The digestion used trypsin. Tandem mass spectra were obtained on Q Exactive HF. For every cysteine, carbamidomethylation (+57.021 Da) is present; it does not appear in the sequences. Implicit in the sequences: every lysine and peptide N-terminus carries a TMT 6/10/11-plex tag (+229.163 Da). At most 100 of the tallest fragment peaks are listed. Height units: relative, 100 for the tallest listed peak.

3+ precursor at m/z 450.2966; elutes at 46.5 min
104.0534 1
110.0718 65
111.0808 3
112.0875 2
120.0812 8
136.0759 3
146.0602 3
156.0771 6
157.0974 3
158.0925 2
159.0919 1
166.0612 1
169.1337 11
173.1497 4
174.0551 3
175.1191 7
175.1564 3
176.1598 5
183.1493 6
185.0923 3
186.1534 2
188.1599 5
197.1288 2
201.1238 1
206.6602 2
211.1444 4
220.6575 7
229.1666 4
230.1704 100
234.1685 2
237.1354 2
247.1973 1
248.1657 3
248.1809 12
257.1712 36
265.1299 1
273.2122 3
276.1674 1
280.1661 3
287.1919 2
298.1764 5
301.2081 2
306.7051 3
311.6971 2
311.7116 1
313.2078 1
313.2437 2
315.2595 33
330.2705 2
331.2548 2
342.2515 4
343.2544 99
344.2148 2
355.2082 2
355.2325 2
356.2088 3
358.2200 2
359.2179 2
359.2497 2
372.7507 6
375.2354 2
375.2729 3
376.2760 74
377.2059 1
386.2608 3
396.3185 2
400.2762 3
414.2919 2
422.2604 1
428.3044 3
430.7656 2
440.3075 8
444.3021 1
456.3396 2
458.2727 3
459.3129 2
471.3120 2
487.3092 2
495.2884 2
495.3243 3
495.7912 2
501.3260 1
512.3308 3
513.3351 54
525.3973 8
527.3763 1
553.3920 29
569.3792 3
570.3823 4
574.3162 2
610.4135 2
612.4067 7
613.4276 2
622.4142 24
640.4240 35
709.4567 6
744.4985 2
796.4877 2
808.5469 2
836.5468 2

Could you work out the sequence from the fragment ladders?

A neutral mass of 1347.868 Da follows from the precursor at m/z 450.2966 with charge 3+.

Here is the y series, read from the C-terminus and starting from water plus a proton (19.018):
y1 376.2760: +357.2582 = K(+229.16)
y2 513.3351: +137.0591 = H
y3 612.4067: +99.0716 = V
y4 709.4567: +97.0500 = P
y5 796.4877: +87.0310 = S
Difference between MH+ and the last y ion: 552.39 = a gap, left open

b fragments, read from the N-terminus, starting with one proton (1.007):
b1 343.2544: +342.2471 = L/I with the terminal +229.16
b2 440.3075: +97.0531 = P
b3 553.3920: +113.0845 = L/I
b4 640.4240: +87.0320 = S
b6 836.5468: +196.1228 = possibly P + V
Interval from the last b ion to the full peptide (MH+ less H2O): 494.32 = possibly H + K(+229.16)

The sequence assigned to this spectrum is IPLSPVHK, and its computed mass is 1347.864 Da. Caveat: nothing in these steps tells L from I.

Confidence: 0.99
Annotated peaks: imm. H (110.0718), int SP-CO (157.0974), int PV-CO (169.1337), int PL-CO (183.1493), int SP (185.0923), int PV (197.1288), int LS (201.1238), int PL (211.1444), cleaved tag (230.1704), int VH (237.1354), y2++ (257.1712), int PLS-H2O (280.1661), int PLS (298.1764), y3++ (306.7051), a1 (315.2595), b1 (343.2544), y4++ (355.2325), y1-NH3 (359.2497), y1 (376.2760), b2 (440.3075), b7++ (487.3092), y2-H2O (495.3243), y2 (513.3351), a3 (525.3973), b3 (553.3920), y3 (612.4067), b4-H2O (622.4142), b4 (640.4240), y4 (709.4567), y5 (796.4877), a6 (808.5469), b6 (836.5468)